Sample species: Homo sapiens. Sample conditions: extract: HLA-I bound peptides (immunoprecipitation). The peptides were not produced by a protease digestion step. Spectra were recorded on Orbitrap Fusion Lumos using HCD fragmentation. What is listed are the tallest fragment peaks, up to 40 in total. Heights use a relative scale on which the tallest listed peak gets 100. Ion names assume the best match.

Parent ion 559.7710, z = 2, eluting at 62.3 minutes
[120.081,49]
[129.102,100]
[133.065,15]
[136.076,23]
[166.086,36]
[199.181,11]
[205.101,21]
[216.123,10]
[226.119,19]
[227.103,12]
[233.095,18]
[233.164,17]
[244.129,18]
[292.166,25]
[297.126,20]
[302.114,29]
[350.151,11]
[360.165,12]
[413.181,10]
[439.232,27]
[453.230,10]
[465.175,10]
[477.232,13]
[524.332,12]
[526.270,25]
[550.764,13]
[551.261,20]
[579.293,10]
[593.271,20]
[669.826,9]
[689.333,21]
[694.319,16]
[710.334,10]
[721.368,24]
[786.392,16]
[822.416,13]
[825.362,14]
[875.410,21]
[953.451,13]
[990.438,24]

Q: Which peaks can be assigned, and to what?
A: 166.086: y1+ +F | 297.126: y2+ +M | 526.270: y4+ +KT | 689.333: y5+ +Y | 875.410: y6+ +W | 990.438: y7+ +D | 244.129: b2+ +KD | 593.271: b4+ +WY | 721.368: b5+ +K | 822.416: b6+ +T | 953.451: b7+ +M | 477.232: b7++ | 226.119: b2-H2O+ | 227.103: b2-NH3+ | 413.181: b3-NH3+ | 550.764: precursor-H2O++ | 551.261: precursor-NH3++ | 205.101: internal TM-CO | 233.095: internal TM | 292.166: internal YK | 302.114: internal DW | 350.151: internal WY | 465.175: internal DWY | 579.293: internal WYKT | 120.081: immonium F | 136.076: immonium Y

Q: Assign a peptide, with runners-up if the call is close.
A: KDWYKTMF, 99%

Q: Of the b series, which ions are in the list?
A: b2, b4, b5, b6 and b7.

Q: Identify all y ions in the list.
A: y1, y2, y4, y5, y6 and y7.

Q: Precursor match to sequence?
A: Compared with the calculated m/z (559.7706), the error amounts to +0.7 ppm.

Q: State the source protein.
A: Sorbin and SH3 domain-containing protein 1 (SORBS1, Q9BX66), residues 392 to 399; number of other genes with the same peptide: 1.